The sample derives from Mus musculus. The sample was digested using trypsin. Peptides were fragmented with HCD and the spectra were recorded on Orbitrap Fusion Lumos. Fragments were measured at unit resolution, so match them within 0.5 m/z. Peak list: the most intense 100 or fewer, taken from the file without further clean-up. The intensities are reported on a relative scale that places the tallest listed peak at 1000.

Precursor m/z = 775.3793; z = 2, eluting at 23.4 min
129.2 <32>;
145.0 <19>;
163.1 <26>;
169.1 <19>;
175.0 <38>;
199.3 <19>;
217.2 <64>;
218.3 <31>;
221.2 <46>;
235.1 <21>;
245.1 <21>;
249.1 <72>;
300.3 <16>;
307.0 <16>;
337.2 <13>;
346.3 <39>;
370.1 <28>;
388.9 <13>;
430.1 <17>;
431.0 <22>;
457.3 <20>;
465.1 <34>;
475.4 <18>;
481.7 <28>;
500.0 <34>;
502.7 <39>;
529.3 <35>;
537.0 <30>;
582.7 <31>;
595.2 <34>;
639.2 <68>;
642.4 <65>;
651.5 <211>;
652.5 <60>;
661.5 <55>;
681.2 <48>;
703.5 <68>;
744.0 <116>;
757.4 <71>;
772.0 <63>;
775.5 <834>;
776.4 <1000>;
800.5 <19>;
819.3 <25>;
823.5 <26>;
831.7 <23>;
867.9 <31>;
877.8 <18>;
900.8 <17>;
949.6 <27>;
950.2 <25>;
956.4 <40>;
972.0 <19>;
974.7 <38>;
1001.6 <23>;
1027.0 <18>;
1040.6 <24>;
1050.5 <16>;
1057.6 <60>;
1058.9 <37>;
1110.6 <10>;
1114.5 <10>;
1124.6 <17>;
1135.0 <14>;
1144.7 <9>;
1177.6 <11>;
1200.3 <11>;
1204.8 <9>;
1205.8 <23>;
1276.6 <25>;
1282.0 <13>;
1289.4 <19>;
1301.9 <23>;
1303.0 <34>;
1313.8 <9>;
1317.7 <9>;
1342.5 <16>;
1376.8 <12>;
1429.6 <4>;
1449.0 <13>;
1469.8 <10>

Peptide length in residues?
Residues: 14.

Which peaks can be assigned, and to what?
y1 (175.0) | a2 (221.2) | b2 (249.1) | b3 (346.3) | a4 (465.1) | b4-H2O (475.4) | y10++ (529.3) | b12++ (639.2) | y12-H2O++ (642.4) | y12++ or b6 (651.5) | y9 (956.4) | y10 (1057.6) | b11 (1177.6) | y11 (1204.8) | b12 (1276.6) | y12 (1301.9)

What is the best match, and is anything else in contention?
  [Gln->pyro-Glu]-QHPFTGSTSNHVVR [99%]

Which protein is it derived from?
Plakophilin-4 (Pkp4, Q68FH0), residues 176 to 189.

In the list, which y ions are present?
y1, y9, y10, y11 and y12.

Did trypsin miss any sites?
Zero missed sites.